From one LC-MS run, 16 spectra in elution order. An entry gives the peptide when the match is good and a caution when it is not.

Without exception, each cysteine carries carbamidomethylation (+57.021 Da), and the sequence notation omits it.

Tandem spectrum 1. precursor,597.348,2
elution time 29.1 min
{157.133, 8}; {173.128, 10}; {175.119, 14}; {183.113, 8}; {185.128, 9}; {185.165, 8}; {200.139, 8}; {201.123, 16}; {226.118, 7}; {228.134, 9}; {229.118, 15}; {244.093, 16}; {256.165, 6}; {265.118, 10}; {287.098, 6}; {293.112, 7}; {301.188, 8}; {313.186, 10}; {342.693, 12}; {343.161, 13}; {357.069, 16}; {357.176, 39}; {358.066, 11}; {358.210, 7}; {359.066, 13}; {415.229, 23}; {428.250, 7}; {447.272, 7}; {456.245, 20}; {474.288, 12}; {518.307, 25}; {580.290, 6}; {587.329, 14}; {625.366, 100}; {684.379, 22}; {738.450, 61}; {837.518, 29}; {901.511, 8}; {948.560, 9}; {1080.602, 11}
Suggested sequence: IN(deam)QVLPIGGPGK [95%]
Chemical formula: C54H92N14O16
Order not shown by the fragments: P6-I7, P10-K12
Fragment matches: QV-28 internal (200.139); a2 (201.123); QV internal (228.134); b2 (229.118); N(deam)Q internal (244.093); y3 (301.188); y7^2 (313.186); N(deam)QV internal (343.161); b3 (357.176); y4 (358.210); y5 (415.229); a4 (428.250); b4 (456.245); y7 (625.366); y8 (738.450); y9 (837.518); y11 (1080.602)

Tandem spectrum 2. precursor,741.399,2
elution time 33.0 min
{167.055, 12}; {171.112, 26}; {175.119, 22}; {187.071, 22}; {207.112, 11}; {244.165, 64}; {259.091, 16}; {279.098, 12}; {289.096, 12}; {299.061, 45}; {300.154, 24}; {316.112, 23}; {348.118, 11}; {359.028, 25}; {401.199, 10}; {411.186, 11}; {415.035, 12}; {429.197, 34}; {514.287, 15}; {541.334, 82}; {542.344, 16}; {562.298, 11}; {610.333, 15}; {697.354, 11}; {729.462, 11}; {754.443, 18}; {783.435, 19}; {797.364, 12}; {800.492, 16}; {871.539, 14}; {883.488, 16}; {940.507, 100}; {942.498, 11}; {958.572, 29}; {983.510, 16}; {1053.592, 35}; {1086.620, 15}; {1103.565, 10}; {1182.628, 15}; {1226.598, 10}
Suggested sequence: LADELGENVPSLPK [75%]
Fragment matches: LG internal (171.112); AD internal (187.071); y2 (244.165); b3 (300.154); ADE internal (316.112); a4 (401.199); b4-18 (411.186); b4 (429.197); y5 (541.334); y7 (754.443); y8 (883.488); y9 (940.507); y10 (1053.592); y11 (1182.628)

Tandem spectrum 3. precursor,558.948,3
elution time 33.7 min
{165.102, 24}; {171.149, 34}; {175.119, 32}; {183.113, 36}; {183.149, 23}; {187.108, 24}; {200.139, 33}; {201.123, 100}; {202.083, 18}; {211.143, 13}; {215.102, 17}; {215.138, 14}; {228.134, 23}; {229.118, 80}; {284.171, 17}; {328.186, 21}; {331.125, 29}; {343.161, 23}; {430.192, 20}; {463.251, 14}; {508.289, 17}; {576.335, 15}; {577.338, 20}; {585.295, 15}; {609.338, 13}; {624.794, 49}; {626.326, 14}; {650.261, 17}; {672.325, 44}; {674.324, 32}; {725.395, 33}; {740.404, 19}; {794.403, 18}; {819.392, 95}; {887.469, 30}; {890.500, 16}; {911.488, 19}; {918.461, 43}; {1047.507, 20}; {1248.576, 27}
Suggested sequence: LDVVSNEVFSHCLR [75%]
Fragment matches: y1 (175.119); VS internal (187.108); a2 (201.123); SN internal (202.083); DV internal (215.102); b2 (229.118); b3 (328.186); SNE internal (331.125); NEV internal (343.161); VSNE internal (430.192); y4 (585.295); y10^2 (624.794); y5 (672.325); y11^2 (674.324); y6 (819.392); y7 (918.461); y8 (1047.507); y10 (1248.576)

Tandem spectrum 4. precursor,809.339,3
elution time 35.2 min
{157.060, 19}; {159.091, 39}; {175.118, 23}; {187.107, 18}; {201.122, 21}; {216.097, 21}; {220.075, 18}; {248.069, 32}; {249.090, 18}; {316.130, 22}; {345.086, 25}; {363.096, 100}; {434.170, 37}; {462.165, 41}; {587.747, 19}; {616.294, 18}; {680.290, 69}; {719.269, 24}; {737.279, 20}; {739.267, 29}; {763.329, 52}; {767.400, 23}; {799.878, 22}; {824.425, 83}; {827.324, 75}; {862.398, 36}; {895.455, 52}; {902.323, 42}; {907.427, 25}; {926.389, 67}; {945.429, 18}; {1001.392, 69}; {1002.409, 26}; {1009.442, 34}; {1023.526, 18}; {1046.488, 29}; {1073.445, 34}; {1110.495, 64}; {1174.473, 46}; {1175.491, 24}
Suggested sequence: CSDVSSTIDSSLTM(diox)VMGDDM(ox)VK [20%] or CSDVSSTIDSSLTMVM(diox)GDDM(ox)VK [15%]
Fragment matches (top candidate): a2 (220.075); b2 (248.069); b3-18 (345.086); b3 (363.096); a4 (434.170); b4 (462.165); y10^2 (587.747); y6-64 (616.294); y6 (680.290); b7-18 (719.269); b7 (737.279); y9 (1073.445); y10 (1174.473)

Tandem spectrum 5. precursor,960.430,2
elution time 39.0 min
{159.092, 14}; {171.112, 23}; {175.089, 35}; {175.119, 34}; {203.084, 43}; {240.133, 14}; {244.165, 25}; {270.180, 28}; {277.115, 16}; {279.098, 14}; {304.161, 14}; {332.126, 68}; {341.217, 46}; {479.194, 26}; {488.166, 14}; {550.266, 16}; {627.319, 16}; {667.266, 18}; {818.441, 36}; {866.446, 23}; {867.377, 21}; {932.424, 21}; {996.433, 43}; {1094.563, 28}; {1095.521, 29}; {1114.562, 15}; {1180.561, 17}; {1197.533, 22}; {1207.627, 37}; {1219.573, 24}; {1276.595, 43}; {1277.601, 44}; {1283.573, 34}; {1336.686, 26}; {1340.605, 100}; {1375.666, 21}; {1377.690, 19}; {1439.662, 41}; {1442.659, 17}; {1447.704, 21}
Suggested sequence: AMEFVGSTVESLSM(ox)EER isolated at M+2 [90%]
Chemical formula: C79H128N20O31S2
Order not shown by the fragments: A1-M2, S7-V9, S11-L12, S13-E15
Fragment matches: a2 (175.089); y1 (175.119); b2 (203.084); EF internal (277.115); y2 (304.161); b3 (332.126); b4 (479.194); y5 (667.266); y7 (867.377); y8-64 (932.424); y8 (996.433); y11-64 (1219.573); y12-64 (1276.595); y12-64 M+1 (1277.601); y11 (1283.573); y12 (1340.605); y13-64 (1375.666); y13 (1439.662)

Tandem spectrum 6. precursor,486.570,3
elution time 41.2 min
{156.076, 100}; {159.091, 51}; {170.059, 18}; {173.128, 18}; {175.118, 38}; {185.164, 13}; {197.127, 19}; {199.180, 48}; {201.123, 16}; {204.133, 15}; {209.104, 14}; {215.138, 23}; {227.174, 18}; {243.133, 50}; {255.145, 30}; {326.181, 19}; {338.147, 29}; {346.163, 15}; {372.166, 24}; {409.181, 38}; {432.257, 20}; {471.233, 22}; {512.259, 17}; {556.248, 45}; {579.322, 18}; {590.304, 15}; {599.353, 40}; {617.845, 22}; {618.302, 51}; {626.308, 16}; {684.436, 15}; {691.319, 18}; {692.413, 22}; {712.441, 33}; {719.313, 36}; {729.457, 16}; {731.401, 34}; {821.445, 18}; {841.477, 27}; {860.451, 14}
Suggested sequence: AEHAFYLNWAVH [99%]
Chemical formula: C70H92N18O17
Peptide ends: one end was not made by the enzyme
Order not shown by the fragments: A1-H3
Fragment matches: y1 (156.076); immonium W (159.091); y2 (255.145); y3 (326.181); b3 (338.147); NWA internal (372.166); b4 (409.181); NWAV internal (471.233); y4 (512.259); b5 (556.248); y5 (626.308); a6 (691.319); b6 (719.313)

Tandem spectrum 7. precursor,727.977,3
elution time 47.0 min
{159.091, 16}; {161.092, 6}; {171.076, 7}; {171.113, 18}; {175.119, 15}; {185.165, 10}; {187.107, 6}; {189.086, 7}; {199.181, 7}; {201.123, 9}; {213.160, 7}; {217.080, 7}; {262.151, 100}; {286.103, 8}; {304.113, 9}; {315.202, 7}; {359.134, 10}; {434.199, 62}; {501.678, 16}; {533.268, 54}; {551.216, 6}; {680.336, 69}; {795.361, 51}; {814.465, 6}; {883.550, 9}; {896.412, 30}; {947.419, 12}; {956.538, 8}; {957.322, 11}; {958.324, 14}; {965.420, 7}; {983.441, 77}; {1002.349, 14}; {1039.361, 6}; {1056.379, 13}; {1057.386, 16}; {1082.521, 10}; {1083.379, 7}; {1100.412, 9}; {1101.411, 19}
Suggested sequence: GILGFTEDDVVSTDFVGDSR and an iron(III) ion in place of three protons (+52.911 Da), position not fixed by the fragments [90%]
Fragment matches: ST-28 internal (161.092); ST-18 internal (171.076); b2 (171.113); y1 (175.119); VS internal (187.107); ST internal (189.086); TD internal (217.080); y2 (262.151); STD-18 internal (286.103); STD internal (304.113); y4 (434.199); y5 (533.268); y6 (680.336); y7 (795.361); y8 (896.412); y9 (983.441); b10 (1100.412)

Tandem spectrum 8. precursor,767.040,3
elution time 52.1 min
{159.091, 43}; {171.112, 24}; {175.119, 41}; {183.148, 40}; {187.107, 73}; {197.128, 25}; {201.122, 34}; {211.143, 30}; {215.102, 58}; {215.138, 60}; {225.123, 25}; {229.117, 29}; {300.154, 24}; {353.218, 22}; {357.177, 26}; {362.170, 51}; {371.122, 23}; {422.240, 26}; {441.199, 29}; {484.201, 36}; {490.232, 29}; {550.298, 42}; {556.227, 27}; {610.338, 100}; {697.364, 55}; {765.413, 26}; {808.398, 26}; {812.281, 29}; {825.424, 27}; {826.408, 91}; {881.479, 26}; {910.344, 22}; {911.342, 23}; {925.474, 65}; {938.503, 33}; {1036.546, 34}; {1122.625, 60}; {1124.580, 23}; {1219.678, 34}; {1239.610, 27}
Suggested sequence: LESDVDVVVAPPFLYIDQVK with an iron(III) ion in place of three protons (+52.911 Da) (unlocalised) [40%]
Fragment matches: a2 (215.138); b2-18 (225.123); IDQ internal (357.177); y10^2 (610.338); y6 (765.413); b8 (910.344); b8 M+1 (911.342); y9 (1122.625); y10 (1219.678)

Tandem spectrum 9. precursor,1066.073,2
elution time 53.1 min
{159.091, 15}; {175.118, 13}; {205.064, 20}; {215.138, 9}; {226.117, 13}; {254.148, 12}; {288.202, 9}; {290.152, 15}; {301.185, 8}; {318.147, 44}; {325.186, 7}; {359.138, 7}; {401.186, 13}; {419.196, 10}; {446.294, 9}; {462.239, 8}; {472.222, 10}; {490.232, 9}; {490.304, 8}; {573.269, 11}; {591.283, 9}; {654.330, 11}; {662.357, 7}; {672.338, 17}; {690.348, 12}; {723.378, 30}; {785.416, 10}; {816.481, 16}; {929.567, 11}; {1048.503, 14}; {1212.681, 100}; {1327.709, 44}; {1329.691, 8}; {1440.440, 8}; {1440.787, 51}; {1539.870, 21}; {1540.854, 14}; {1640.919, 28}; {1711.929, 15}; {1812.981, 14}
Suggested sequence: M(ox)GITATVIDPADIGALESVLK isolated at M+1 [99%]
Chemical formula: C93H160N22O32S
Order not shown by the fragments: M1-G2, P10-D12, G14-E17, S18-K21
Fragment matches: b2 (205.064); IT internal (215.138); b3-64 (254.148); a3 (290.152); b3 (318.147); b4-18 (401.186); b4 (419.196); y4 (446.294); a5 (462.239); b5-18 (472.222); b5 (490.232); b6-18 (573.269); b6 (591.283); a7 (662.357); b7-18 (672.338); b7 (690.348); b8-18 (785.416); y8 (816.481); y9 (929.567); y12 (1212.681); y13 (1327.709); y14 (1440.787); y15 (1539.870); y16 (1640.919); y17 (1711.929); y18 (1812.981)

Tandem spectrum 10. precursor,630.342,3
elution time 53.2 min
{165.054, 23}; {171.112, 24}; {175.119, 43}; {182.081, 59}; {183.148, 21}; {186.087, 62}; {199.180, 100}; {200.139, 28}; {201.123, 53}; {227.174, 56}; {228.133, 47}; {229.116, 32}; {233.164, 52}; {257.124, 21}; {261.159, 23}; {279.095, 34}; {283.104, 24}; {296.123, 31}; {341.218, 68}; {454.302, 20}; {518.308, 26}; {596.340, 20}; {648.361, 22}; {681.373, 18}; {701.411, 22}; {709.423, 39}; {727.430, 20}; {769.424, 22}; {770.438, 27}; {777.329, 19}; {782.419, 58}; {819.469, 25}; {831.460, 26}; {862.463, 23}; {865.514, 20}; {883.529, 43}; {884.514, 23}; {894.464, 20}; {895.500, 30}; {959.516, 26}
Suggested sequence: IINISSVVGLVGNAGQANY [90%]
Chemical formula: C83H137N23O27
Peptide ends: one end was not made by the enzyme
Order not shown by the fragments: S5-V7, V8-G9, L10-A17
Fragment matches: y1 (182.081); a2 (199.180); b2 (227.174); AGQ internal (257.124); y2-17 (279.095); y2 (296.123); b3 (341.218); b4 (454.302); b7-18 (709.423); b7 (727.430); b9-18 (865.514); b9 (883.529)

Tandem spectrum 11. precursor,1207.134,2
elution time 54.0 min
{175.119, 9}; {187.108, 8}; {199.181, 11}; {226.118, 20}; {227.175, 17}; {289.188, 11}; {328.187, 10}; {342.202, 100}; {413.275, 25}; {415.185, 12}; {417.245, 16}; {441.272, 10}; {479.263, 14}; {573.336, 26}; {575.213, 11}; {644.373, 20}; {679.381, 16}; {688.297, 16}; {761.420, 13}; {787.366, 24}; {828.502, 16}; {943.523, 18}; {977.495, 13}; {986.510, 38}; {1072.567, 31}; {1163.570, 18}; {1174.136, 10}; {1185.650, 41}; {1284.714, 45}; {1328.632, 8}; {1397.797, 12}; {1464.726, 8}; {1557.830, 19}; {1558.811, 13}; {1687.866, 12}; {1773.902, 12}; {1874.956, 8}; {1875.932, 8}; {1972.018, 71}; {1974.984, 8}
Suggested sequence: ILDVPTSECIVIEDALAGVQAAK isolated at M+1 [90%]
Chemical formula: C105H178N26O36S
Order not shown by the fragments: S7-E8, A15-L16, G18-V19, A21-K23
Fragment matches: a2 (199.181); b2 (227.175); y3 (289.188); LDV internal (328.187); b3 (342.202); a4 (413.275); PTSE internal (415.185); y4 (417.245); b4 (441.272); y6 (573.336); PTSEC internal (575.213); y7 (644.373); PTSECI internal (688.297); y9 (828.502); y10 (943.523); y19-18^2 (977.495); y19^2 (986.510); y11 (1072.567); y12 (1185.650); y13 (1284.714); y14 (1397.797); y15 (1557.830); y17 (1773.902); y18 (1874.956); y19 (1972.018)

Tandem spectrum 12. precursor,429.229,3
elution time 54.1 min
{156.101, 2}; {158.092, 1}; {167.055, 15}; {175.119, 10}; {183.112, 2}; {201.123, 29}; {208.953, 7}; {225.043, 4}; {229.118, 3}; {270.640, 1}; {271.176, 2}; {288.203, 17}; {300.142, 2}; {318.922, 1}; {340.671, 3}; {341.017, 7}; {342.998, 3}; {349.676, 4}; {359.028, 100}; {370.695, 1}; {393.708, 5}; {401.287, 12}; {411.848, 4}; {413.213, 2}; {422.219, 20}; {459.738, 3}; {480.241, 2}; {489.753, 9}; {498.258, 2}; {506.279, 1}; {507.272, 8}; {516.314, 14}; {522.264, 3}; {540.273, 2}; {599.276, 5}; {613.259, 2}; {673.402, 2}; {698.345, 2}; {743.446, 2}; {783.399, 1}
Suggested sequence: DITLGFVDLLR with an aluminium ion in place of three protons (+23.958 Da) (unlocalised) [90%]
Fragment matches: y1-17 (158.092); y1 (175.119); a2 (201.123); b2 (229.118); y4^2 (270.640); y2-17 (271.176); y2 (288.203); y6^2 (393.708); y3 (401.287); y7-18^2 (413.213); y7^2 (422.219); y4-18 (522.264); y4 (540.273)

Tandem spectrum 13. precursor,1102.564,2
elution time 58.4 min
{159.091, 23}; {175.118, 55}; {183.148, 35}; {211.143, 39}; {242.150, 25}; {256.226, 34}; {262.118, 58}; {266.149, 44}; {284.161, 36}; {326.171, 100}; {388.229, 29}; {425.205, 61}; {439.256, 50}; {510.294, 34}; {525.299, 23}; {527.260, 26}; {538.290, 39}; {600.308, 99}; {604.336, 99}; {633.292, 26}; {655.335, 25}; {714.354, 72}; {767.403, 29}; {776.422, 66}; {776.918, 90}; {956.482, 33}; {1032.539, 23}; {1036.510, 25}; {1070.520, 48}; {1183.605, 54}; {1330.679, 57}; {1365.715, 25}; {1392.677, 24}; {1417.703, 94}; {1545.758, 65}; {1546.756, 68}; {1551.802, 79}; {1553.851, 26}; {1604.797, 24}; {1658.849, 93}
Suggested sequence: FNPSVIQSFLNELNPDNVR isolated at M+1 [99%]
Chemical formula: C98H151N27O31
Order not shown by the fragments: F1-N2, P3-V5, E12-L13, P15-D16, N17-V18
Fragment matches: y1 (175.118); IQ internal (242.150); b2 (262.118); PSV-18 internal (266.149); PSV internal (284.161); y3 (388.229); PSVIQ internal (525.299); b5-18 (527.260); y5 (600.308); y6 (714.354); y8 (956.482); y9 (1070.520); y10 (1183.605); y11 (1330.679); y12 (1417.703); y13 (1545.758); y13 M+1 (1546.756); y14 (1658.849)

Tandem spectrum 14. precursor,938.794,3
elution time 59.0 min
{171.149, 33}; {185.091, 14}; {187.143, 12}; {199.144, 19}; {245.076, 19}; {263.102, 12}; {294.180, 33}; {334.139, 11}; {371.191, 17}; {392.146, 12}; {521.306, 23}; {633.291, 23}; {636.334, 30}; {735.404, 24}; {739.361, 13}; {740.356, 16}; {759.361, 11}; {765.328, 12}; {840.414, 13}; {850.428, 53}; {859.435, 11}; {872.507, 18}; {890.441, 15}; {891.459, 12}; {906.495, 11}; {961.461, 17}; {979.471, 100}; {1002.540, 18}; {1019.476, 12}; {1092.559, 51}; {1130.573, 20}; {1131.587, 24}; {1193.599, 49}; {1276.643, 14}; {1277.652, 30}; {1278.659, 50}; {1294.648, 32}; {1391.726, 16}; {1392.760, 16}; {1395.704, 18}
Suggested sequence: VVDS(fo)NTITVAFDETTTLEDVDNLFK [30%] or VVDSNT(fo)ITVAFDETTTLEDVDNLFK [5%]
Fragment matches (top candidate): a2 (171.149); b2 (199.144); DE internal (245.076); FD internal (263.102); y2 (294.180); AFD internal (334.139); FDE internal (392.146); y4 (521.306); y5 (636.334); y6 (735.404); b7-18 (739.361); b8-18 (840.414); y7 (850.428); y8-18 (961.461); y8 (979.471); y9 (1092.559); y10 (1193.599); y11-18 (1276.643); y11 (1294.648); y12 (1395.704)

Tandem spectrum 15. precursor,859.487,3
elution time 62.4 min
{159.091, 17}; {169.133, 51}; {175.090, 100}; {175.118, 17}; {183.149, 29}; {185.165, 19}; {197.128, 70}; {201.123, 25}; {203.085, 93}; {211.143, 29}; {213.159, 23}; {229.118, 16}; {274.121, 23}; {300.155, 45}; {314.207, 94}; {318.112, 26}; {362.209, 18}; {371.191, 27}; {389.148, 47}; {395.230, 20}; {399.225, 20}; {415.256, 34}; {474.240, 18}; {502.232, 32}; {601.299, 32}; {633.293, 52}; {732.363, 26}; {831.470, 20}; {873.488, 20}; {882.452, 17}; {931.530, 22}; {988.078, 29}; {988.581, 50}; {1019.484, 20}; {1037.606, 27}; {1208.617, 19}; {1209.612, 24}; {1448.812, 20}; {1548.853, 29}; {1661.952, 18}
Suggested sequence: AMADLVLGNLEAHFLNKPLLTPVV isolated at M+1 [90%]
Chemical formula: C119H195N29O32S
Order not shown by the fragments: A1-M2, G8-L20, P22-V24
Fragment matches: PV-28 internal (169.133); a2 (175.090); PL-28 internal (183.149); LV-28 internal (185.165); PV internal (197.128); DL-28 internal (201.123); b2 (203.085); PL internal (211.143); LV internal (213.159); DL internal (229.118); b3 (274.121); ADL internal (300.155); y3 (314.207); MAD internal (318.112); b4 (389.148); ADLV internal (399.225); y4 (415.256); a5 (474.240); b5 (502.232); b6 (601.299); y17^2 (931.530); y18^2 (988.078); y18^2 M+1 (988.581); y19^2 (1037.606)

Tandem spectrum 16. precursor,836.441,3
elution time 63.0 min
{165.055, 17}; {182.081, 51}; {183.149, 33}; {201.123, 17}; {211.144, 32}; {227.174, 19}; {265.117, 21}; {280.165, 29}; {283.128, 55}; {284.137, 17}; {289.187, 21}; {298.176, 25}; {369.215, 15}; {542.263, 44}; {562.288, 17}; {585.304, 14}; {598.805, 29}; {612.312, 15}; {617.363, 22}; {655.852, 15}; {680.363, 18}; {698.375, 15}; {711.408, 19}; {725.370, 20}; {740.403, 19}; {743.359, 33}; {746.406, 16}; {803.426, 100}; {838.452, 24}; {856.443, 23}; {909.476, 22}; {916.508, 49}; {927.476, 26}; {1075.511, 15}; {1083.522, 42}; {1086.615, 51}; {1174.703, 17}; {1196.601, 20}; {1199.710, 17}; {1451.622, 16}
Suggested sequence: SEPLGTISAAPWGSALILPISYTY [90%]
Chemical formula: C118H179N25O35
Peptide ends: one end was not made by the enzyme
Order not shown by the fragments: S1-I7, S8-A9, P11-L18, P19-Y22
Fragment matches: y1 (182.081); y2-18 (265.117); PIS-18 internal (280.165); y2 (283.128); PIS internal (298.176); PLGT internal (369.215); PISYT internal (562.288); PWGSAL internal (612.312); b7-18 (680.363); b7 (698.375); y6 (743.359); b9 (856.443); b10 (927.476)

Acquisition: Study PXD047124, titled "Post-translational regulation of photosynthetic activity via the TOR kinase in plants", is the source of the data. Organism(s): Nicotiana benthamiana. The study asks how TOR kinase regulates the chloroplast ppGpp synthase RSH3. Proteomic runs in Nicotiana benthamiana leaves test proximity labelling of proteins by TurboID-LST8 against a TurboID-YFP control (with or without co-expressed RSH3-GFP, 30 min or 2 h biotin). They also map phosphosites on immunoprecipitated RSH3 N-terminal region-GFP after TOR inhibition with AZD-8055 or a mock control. Sample conditions: material: leaf; treatment: biotin labelling; time: 2 h; extract: streptavidin enrichment of biotinylated proteins. Protease for the digest: trypsin. Mass spectrometer: Q Exactive. Fragmentation method: HCD.